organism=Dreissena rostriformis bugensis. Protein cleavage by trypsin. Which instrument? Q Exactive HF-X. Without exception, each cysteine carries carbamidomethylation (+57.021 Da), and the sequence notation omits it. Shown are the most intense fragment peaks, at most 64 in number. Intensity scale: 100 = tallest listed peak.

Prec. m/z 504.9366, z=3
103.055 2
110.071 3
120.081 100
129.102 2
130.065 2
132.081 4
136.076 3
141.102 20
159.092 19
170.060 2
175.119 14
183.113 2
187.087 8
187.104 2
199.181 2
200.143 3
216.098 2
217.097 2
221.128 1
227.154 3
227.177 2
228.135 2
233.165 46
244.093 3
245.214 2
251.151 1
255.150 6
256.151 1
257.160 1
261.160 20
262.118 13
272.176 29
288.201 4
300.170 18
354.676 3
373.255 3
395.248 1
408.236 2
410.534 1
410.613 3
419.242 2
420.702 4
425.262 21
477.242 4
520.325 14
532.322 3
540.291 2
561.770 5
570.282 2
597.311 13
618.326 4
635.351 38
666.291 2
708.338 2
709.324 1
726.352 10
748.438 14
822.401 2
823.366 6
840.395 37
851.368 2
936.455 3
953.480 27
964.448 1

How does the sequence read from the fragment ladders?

The precursor, m/z 504.9366 with charge state 3+, has neutral mass 1511.788 Da.

The y series is read from the C-terminus and starts from water plus a proton (19.018):
y1 175.119: +156.101 = R
y2 288.201: +113.082 = L/I
y3 425.262: +137.061 = H
y4 540.291: +115.029 = D
y5 597.311: +57.020 = G
y6 726.352: +129.041 = E
y7 840.395: +114.043 = N
y8 953.480: +113.085 = L/I
Delta (MH+ - last y): 559.32 = an unresolved gap

Sequence with mass gaps: <559.32>LNEGDHLR. Leu and Ile weigh the same, so both are written L.

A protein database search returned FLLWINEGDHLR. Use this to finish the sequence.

The gap of 559.32 is FLLW, calculated 559.316.
The whole peptide comes to 1511.788 Da, against 1511.788 measured.

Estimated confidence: 0.99
Assigned peaks:
175.119 → y1
288.201 → y2
425.262 → y3
540.291 → y4
597.311 → y5
726.352 → y6
840.395 → y7
420.702 → y7^2
953.480 → y8
477.242 → y8^2
570.282 → y9^2
261.160 → b2
408.236 → y3-NH3
708.338 → y6-H2O
709.324 → y6-NH3
354.676 → y6-H2O^2
823.366 → y7-NH3
936.455 → y8-NH3
561.770 → y9-NH3^2
233.165 → a2
199.181 → int. LL-CO
216.098 → int. NE-CO
227.177 → int. LL
228.135 → int. IN
244.093 → int. NE
251.151 → int. HL
272.176 → int. LW-CO
300.170 → int. LW
110.071 → immonium H
120.081 → immonium F
159.092 → immonium W